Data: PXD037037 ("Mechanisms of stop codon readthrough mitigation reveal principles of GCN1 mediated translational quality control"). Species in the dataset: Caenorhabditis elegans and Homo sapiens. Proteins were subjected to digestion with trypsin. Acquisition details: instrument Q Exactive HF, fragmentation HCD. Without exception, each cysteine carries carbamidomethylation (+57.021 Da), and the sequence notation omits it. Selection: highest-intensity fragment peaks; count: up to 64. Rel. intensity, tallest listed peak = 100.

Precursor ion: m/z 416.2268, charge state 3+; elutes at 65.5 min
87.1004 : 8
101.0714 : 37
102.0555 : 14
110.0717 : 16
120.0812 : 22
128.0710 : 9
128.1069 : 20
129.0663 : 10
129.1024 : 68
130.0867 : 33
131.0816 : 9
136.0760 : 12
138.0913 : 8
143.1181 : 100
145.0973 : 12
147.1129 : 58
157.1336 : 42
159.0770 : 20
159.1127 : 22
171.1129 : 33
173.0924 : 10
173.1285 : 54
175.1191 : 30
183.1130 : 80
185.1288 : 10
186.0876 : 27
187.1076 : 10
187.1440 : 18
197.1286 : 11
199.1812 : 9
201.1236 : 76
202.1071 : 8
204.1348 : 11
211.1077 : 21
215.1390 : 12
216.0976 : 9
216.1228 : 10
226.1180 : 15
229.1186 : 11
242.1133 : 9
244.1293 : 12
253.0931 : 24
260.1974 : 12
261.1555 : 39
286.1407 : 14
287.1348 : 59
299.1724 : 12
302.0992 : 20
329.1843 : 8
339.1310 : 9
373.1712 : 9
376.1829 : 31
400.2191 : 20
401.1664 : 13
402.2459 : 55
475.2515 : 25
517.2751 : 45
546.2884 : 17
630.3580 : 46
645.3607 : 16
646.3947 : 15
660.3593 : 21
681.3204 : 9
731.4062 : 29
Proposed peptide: TGQLLSTAVDNK
Est. probability: 0.99
Mods: none | Calculated monoisotopic mass: 1245.6565 Da | Precursor error: +1.7 ppm | Bond coverage: 8 of 11 | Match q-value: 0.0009 | Organism: Caenorhabditis elegans | Order not fixed by the main ion series: T1-G2, L5-T7
Fragment ions: 101.0714 is Imm-Q, 129.1024 is y1-H2O, 130.0867 is y1-NH3, 131.0816 is y2++, 147.1129 is y1, 159.0770 is b2, 244.1293 is y2-NH3, 261.1555 is y2, 286.1407 is internal AVD, 287.1348 is b3, 299.1724 is internal GQL, 376.1829 is y3, 400.2191 is b4, 475.2515 is y4, 546.2884 is y5